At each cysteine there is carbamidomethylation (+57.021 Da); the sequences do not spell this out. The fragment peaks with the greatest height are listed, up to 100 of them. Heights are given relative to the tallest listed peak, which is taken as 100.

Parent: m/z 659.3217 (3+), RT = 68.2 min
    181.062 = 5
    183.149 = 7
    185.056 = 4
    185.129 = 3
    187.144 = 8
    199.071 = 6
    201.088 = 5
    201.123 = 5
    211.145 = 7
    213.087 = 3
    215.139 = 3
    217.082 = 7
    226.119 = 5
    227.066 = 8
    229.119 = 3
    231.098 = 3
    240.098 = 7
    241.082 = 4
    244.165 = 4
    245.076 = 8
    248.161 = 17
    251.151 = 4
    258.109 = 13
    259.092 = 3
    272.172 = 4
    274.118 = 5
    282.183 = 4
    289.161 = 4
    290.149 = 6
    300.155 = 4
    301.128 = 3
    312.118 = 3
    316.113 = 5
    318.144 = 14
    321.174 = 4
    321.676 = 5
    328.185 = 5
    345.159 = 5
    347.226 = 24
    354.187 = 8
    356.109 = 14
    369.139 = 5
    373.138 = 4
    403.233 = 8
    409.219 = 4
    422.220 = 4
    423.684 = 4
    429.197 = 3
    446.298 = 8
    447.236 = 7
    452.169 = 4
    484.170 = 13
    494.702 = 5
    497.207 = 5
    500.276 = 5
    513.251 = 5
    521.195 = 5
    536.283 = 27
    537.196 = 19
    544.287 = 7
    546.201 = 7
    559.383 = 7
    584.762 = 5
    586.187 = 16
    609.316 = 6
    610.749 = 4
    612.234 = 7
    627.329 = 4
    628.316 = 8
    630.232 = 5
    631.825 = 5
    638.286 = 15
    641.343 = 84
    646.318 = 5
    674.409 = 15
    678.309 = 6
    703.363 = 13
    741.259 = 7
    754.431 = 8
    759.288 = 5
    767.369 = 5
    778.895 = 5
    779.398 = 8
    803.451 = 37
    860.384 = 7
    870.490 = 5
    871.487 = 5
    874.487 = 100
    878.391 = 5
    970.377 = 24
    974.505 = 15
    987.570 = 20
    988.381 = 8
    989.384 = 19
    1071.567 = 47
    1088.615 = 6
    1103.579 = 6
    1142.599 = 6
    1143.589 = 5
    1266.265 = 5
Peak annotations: 215.14 (y4-NH3 2+), 217.08 (a2), 227.07 (b2-H2O), 245.08 (b2), 248.16 (y2), 316.11 (int(AED)), 328.19 (int(DLV)), 347.23 (y3), 356.11 (b3-H2O), 373.14 (int(DEQ)), 429.20 (int(IAED)), 446.30 (y4), 484.17 (b4-H2O), 559.38 (y5), 612.23 (b5-H2O), 630.23 (b5), 674.41 (y6), 741.26 (b6-H2O), 759.29 (b6), 803.45 (y7), 874.49 (y8), 970.38 (b8-H2O), 987.57 (y9), 988.38 (b8), 989.38 (b8 isotope), 1088.62 (y10)
Match: EDEQQEQTIAEDLVVTK at M+1 0.90
Mods: none | Molecular formula: C82H135N21O35 | Theoretical neutral mass: 1973.9429 Da | Share of listed intensity explained: 39% | Taxon: Homo sapiens | Residues whose order the peaks leave open: E1-D2, E3-Q5, T16-K17

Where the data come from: Sample source (organism): Homo sapiens. Recorded for this sample: material: colorectal cancer cell line; extract: HAMMOC phosphopeptide enrichment (TiO2); strain: HT29. Which fragmentation method? HCD.